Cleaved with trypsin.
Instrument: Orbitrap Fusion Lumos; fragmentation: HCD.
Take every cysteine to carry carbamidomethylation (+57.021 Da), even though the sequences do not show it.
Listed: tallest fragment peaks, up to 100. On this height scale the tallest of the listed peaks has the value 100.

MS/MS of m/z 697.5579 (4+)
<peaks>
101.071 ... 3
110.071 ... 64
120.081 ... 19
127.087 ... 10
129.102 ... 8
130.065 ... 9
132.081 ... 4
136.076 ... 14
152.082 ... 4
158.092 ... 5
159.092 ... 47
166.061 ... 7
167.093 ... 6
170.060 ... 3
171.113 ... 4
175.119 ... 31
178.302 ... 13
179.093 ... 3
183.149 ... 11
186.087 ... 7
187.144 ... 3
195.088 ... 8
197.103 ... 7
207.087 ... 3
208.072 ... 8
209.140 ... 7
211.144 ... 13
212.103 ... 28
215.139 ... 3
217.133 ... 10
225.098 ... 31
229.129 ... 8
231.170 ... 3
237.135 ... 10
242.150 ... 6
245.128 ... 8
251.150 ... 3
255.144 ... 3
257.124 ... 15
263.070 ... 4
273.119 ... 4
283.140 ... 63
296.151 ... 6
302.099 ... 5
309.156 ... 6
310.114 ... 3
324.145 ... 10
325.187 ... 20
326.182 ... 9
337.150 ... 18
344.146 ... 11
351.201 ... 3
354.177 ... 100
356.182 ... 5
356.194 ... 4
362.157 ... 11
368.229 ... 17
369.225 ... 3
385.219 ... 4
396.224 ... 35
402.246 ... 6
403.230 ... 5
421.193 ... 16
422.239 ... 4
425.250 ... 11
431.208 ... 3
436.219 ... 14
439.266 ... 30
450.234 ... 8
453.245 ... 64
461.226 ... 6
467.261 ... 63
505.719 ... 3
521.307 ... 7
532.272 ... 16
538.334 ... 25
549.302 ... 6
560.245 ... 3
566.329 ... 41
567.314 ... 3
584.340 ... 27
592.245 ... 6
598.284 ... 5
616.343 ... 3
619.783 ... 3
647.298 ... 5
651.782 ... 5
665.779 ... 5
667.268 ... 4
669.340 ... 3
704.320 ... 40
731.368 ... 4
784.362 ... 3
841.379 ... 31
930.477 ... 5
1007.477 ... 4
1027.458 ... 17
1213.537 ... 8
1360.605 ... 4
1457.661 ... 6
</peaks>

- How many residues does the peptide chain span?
  Peptide length = 21 residues.

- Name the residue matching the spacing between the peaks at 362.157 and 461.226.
  The peaks are 99.069 apart, matching valine (V) with residue mass 99.068.

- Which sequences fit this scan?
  {"SHHVHWHM(+15.99)DFPFWWHGDEIDR": 0.99}

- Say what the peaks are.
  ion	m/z
Imm-H	110.071
Imm-W	159.092
y_6+	704.320
y_1+	175.119
b_2+	225.098
y_7+	841.379
Imm-F	120.081
y_8+	1027.458
y_4+	532.272
y_7++	421.193
b_3+	362.157
b_3-H2O+	344.146
y_9+	1213.537
a_2+	197.103
b_9++	592.245
b_4+	461.226
y_11+	1457.661
y_3+	403.230
b_5+	598.284
b_10++	665.779
y_1-NH3+	158.092
y_5+	647.298
int(GDE)	302.099
y_3-H2O+	385.219
y_2-NH3+	273.119
y_10+	1360.605
b_6+	784.362
b_2-H2O+	207.087
int(PFW)	431.208
int(HGD)	310.114
y_8-NH3++	505.719

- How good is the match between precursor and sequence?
  +1.4 ppm, based on a calculated m/z of 697.5569.

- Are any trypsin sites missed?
  None.